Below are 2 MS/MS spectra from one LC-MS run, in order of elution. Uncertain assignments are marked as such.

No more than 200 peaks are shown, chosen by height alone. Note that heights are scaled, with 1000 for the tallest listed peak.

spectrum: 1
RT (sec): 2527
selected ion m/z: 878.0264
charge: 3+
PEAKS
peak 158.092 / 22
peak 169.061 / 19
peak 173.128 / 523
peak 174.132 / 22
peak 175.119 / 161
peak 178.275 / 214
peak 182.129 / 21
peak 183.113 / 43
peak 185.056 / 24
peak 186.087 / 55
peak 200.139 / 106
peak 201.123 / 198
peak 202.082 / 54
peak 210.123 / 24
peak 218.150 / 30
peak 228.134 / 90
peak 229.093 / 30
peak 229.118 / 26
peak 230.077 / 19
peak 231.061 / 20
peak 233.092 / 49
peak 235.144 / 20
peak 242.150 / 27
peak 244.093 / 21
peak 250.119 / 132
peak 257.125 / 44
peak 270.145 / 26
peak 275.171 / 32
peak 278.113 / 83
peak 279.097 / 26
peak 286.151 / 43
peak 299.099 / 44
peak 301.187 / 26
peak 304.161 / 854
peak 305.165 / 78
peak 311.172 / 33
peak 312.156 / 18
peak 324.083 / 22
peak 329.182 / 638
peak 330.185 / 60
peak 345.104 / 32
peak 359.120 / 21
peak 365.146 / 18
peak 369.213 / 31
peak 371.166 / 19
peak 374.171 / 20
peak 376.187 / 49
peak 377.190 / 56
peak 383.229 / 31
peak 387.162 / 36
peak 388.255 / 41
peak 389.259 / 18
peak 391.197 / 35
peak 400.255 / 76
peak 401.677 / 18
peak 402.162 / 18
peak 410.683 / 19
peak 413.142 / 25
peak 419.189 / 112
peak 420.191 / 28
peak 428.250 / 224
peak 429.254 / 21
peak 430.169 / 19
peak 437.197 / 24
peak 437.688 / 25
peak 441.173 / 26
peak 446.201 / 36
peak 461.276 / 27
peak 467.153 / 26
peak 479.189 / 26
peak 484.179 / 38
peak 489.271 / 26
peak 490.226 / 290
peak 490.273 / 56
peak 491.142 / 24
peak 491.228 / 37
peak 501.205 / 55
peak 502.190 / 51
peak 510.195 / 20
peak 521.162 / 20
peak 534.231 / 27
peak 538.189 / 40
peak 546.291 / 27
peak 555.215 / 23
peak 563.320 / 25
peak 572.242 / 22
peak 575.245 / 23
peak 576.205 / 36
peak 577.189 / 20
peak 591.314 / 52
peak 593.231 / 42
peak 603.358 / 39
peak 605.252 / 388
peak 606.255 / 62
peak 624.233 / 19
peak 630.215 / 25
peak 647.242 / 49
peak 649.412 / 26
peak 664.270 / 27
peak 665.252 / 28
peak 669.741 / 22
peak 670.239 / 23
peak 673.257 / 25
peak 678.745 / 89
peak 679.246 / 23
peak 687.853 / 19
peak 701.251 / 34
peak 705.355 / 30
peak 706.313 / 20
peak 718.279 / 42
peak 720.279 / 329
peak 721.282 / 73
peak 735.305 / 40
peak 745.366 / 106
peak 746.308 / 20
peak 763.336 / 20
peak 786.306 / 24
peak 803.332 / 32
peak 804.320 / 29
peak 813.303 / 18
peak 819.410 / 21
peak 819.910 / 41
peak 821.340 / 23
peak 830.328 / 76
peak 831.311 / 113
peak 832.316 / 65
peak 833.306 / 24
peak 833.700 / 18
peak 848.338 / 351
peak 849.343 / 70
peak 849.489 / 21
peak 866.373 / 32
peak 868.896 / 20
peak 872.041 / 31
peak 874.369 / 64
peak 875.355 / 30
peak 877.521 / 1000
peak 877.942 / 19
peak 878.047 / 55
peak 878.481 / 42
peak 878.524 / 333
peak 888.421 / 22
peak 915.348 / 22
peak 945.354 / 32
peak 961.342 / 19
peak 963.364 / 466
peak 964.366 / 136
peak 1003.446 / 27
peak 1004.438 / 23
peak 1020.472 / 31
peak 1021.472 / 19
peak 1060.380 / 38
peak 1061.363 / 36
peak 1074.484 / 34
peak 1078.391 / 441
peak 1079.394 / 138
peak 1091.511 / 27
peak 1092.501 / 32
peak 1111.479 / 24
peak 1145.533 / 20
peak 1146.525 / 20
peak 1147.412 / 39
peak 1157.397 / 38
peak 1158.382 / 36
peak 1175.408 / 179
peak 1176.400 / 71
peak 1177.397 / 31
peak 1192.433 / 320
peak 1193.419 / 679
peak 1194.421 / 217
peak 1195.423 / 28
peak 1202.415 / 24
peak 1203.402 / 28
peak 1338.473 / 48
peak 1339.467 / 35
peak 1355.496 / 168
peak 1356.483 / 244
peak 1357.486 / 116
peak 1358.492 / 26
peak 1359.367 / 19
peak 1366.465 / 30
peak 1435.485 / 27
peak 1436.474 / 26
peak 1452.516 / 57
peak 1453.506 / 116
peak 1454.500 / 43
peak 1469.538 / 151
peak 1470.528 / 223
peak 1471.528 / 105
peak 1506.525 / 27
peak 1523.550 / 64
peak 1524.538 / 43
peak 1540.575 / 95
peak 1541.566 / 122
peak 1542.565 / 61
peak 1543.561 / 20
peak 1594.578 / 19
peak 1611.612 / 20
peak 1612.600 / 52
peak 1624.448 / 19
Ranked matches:
#1 SIQVYNSNNAAN[Deamidated]YNDDQDDADER (confidence 65%)
#2 SIQVYNSNNAANYN[Deamidated]DDQDDADER (confidence 30%)
Interpreted peaks (first sequence):
y1-NH3	158.092
a2	173.128
a2 M+1	174.132
y1	175.119
b2-H2O	183.113
int(NA)	186.087
int(QV-CO)	200.139
b2	201.123
int(NS)	202.082
int(QV)	228.134
int(NN)	229.093
int(ND)	230.077
int(DD)	231.061
int(IQ)	242.150
int(DQ)	244.093
int(YN-CO)	250.119
int(NAA)	257.125
int(YN)	278.113
int(N[Deamidated]Y)	279.097
y2-H2O	286.151
a3	301.187
y2	304.161
y2 M+1	305.165
b3-H2O	311.172
b3-NH3	312.156
b3	329.182
b3 M+1	330.185
int(NDD)	345.104
int(DDQ)	359.120
int(YNS)	365.146
int(NNAA)	371.166
int(SNNA)	387.162
int(QVY)	391.197
a4	400.255
y3-NH3	402.162
y3	419.189
y3 M+1	420.191
b4	428.250
b4 M+1	429.254
int(NSNN)	430.169
int(YNSN)	479.189
y4	490.226
y4 M+1	491.228
a5	563.320
b5	591.314
y5	605.252
y5 M+1	606.255
y11-NH3^2	669.741
y11-NH3^2 M+1	670.239
b6	705.355
y6	720.279
y6 M+1	721.282
y7-H2O	830.328
y7-NH3	831.311
y7-NH3 M+1	832.316
y7	848.338
y7 M+1	849.343
b8-H2O	888.421
y8-H2O	945.354
y8	963.364
y8 M+1	964.366
b9-NH3	1003.446
b9	1020.472
b9 M+1	1021.472
y9-H2O	1060.380
y9-NH3	1061.363
b10-NH3	1074.484
y9	1078.391
y9 M+1	1079.394
b10	1091.511
y10-NH3	1175.408
y10	1192.433
y11-NH3	1338.473
y11-NH3 M+1	1339.467
y11	1355.496
y12-H2O	1452.516
y12-NH3	1453.506
y12-NH3 M+1	1454.500
y12	1470.528
y12 M+1	1471.528
y13-H2O	1523.550
y13	1541.566
y13 M+1	1542.565
y13 M+2	1543.561
y14-H2O	1594.578
y14	1612.600

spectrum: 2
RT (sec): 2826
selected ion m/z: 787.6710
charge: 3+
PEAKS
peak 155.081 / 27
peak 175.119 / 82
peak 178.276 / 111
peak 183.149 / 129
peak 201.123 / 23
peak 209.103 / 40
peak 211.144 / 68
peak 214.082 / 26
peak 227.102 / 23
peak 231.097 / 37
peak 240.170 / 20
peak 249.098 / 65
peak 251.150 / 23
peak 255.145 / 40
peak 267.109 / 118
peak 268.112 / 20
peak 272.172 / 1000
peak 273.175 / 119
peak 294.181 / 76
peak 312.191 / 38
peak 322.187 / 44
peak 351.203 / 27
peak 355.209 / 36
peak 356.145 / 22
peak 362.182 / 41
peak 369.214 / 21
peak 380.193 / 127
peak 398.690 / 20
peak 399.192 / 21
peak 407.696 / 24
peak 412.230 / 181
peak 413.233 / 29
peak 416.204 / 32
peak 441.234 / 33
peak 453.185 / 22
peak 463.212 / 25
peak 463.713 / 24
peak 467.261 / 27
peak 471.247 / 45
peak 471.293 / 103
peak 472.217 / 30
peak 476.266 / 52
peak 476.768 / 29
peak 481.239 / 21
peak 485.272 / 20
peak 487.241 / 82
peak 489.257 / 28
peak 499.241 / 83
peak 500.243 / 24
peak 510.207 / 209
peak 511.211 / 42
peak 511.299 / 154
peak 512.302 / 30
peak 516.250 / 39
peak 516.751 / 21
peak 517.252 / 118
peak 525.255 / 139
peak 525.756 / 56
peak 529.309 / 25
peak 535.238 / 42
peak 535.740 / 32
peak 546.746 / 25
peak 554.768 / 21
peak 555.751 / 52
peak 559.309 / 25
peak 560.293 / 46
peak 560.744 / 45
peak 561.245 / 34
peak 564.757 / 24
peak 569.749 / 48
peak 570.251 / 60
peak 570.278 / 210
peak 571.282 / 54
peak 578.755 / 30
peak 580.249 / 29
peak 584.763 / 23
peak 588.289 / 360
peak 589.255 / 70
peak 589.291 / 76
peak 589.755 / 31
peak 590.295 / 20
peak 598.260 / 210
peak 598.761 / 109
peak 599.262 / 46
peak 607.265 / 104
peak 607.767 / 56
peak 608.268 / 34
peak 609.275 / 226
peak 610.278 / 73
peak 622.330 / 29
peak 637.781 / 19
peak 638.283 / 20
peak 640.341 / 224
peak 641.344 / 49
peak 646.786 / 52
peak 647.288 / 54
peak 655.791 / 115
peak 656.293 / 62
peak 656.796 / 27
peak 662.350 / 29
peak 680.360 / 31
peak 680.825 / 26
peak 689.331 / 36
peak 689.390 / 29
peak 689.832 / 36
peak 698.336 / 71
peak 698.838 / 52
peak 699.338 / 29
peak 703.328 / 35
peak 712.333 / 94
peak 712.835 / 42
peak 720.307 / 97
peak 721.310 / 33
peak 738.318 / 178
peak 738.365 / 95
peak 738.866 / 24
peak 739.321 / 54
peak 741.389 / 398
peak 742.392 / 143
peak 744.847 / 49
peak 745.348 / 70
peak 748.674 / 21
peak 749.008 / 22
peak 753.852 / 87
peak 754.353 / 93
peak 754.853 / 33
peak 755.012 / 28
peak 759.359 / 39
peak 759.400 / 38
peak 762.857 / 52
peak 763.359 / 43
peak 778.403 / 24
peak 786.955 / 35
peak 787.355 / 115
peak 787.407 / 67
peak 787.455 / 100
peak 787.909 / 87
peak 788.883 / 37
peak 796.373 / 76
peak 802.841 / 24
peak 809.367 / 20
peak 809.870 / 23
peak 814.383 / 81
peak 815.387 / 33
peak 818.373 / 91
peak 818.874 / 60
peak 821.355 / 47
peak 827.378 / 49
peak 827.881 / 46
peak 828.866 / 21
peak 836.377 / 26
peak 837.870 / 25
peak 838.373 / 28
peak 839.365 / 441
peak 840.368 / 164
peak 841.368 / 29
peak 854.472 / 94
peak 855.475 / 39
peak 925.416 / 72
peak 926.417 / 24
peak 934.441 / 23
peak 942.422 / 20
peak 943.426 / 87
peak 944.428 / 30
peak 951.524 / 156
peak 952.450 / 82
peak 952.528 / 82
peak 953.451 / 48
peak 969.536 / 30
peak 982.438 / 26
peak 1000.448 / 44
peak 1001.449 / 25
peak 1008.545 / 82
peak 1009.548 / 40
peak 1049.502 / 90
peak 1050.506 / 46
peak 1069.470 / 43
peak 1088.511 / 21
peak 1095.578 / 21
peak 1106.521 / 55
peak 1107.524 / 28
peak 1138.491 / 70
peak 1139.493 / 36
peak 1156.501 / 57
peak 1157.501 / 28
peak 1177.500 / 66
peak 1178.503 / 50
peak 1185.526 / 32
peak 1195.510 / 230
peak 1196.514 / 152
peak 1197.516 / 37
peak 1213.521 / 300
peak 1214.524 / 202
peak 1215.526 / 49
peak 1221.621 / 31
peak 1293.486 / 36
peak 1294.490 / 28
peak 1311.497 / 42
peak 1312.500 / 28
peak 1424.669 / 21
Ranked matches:
#1 EHLHAPEEGS[Phospho]SGPLTEVGT[Phospho]PR isolated at M+1 (confidence 95%)
Bond coverage: 17 of 20
Interpreted peaks:
int(GP)	155.081
y1	175.119
int(PL-CO)	183.149
int(HA)	209.103
int(PL)	211.144
int(PE)	227.102
int(TE)	231.097
b2-H2O	249.098
int(HL)	251.150
y2-NH3	255.145
b2	267.109
b2 M+1	268.112
y2	272.172
y2 M+1	273.175
int(PLT-H2O)	294.181
int(PLT)	312.191
int(LHA)	322.187
y3-H3PO4	355.209
int(PEE)	356.145
b3-H2O	362.182
int(GPLT)	369.214
b3	380.193
b7-H2O^2	398.690
b7-H2O^2 M+1	399.192
b7^2	407.696
y4-H3PO4	412.230
y4-H3PO4 M+1	413.233
int(PLTE)	441.234
y3	453.185
b8-H2O^2	463.212
b8-H2O^2 M+1	463.713
b8^2	472.217
y9-H3PO4^2	476.266
y9-H3PO4^2 M+1	476.768
a4	489.257
b4-H2O	499.241
b4-H2O M+1	500.243
y4	510.207
y4 M+1	511.211
y5-H3PO4	511.299
y5-H3PO4 M+1	512.302
y9-H2O^2	516.250
y9-H2O^2 M+1	516.751
b4	517.252
y9^2	525.255
y9^2 M+1	525.756
b10-H3PO4^2	535.238
b10-H3PO4^2 M+1	535.740
a5	560.293
b5-H2O	570.278
b5-H2O M+1	571.282
b11-H3PO4^2	578.755
b5	588.289
b5 M+1	589.291
b5 M+2	590.295
b12-H3PO4^2	607.265
b12-H3PO4^2 M+1	607.767
b12-H3PO4^2 M+2	608.268
y5	609.275
y5 M+1	610.278
y6-H3PO4	640.341
y6-H3PO4 M+1	641.344
b13-H3PO4^2	655.791
b13-H3PO4^2 M+1	656.293
b13-H3PO4^2 M+2	656.796
b14-H3PO4^2	712.333
b14-H3PO4^2 M+1	712.835
y6-H2O	720.307
y6-H2O M+1	721.310
y6	738.318
y6 M+1	739.321
y7-H3PO4	741.389
y7-H3PO4 M+1	742.392
b15-H3PO4^2	762.857
b15-H3PO4^2 M+1	763.359
b7-H2O	796.373
b15-H2O^2	802.841
b7	814.383
b7 M+1	815.387
y7-H2O	821.355
b16-H3PO4^2	827.378
b16-H3PO4^2 M+1	827.881
y16-H3PO4^2	837.870
y16-H3PO4^2 M+1	838.373
y7	839.365
y7 M+1	840.368
y7 M+2	841.368
y8-H3PO4	854.472
y8-H3PO4 M+1	855.475
b8-H2O	925.416
b8-H2O M+1	926.417
y8-H2O	934.441
b8	943.426
b8 M+1	944.428
y9-H3PO4	951.524
y8	952.450
y9-H3PO4 M+1	952.528
y8 M+1	953.451
b9-H2O	982.438
b9	1000.448
b9 M+1	1001.449
y10-H3PO4	1008.545
y10-H3PO4 M+1	1009.548
y9	1049.502
y9 M+1	1050.506
b10-H3PO4	1069.470
y10-H2O	1088.511
y11-H3PO4	1095.578
y10	1106.521
y10 M+1	1107.524
b11-H3PO4	1156.501
b11-H3PO4 M+1	1157.501
b12-H3PO4	1213.521
b12-H3PO4 M+1	1214.524
b12-H3PO4 M+2	1215.526
b12-H2O	1293.486
b12-H2O M+1	1294.490
b12	1311.497
b12 M+1	1312.500

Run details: Biological source: Saccharomyces cerevisiae. The sample: run type: fraction series; material: purified MCM2-7 double hexamer-Sld3/Sld7 protein complex; treatment: BS3 crosslinking; dose: 5 mM BS3; extract: tryptic peptides, size exclusion enriched crosslinked peptides; fraction: SEC fraction 10. Peptides were produced with trypsin as the protease. Instrument for these spectra: Orbitrap Fusion Lumos.